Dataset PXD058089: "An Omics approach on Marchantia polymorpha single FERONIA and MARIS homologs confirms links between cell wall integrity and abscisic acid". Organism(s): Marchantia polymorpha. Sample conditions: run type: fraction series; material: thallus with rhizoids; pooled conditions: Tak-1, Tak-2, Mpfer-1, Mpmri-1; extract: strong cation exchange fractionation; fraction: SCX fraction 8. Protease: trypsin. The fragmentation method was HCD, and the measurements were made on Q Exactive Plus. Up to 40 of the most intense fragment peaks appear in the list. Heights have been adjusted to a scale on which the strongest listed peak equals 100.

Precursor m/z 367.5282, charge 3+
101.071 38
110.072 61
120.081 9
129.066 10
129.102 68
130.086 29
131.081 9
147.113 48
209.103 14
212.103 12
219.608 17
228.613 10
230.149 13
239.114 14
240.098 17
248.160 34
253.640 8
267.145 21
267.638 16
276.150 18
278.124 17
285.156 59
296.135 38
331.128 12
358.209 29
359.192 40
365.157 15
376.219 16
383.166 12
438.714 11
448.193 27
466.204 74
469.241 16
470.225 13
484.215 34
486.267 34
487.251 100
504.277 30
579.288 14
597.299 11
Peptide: SAHSTLQQTK
Match confidence: high
Theoretical neutral mass: 1099.5622 Da
Matched intensity: 73%
Protein match: C2 domain-containing protein (AXG93_879s1070, A0A176WS12)
Species: Marchantia polymorpha
Measured neutral mass: 1099.563 Da
Order not shown by the fragments: S1-H3
Marked peaks:
101.071 imm Q
110.072 imm H
129.102 y1-H2O
130.086 y1-NH3
131.081 a2
147.113 y1
209.103 internal AH
230.149 y2-H2O
248.160 y2
278.124 b3-H2O
296.135 b3
358.209 y3-H2O
359.192 y3-NH3
365.157 b4-H2O
376.219 y3
383.166 b4
466.204 b5-H2O
484.215 b5
486.267 y4-H2O
487.251 y4-NH3
504.277 y4
579.288 b6-H2O
597.299 b6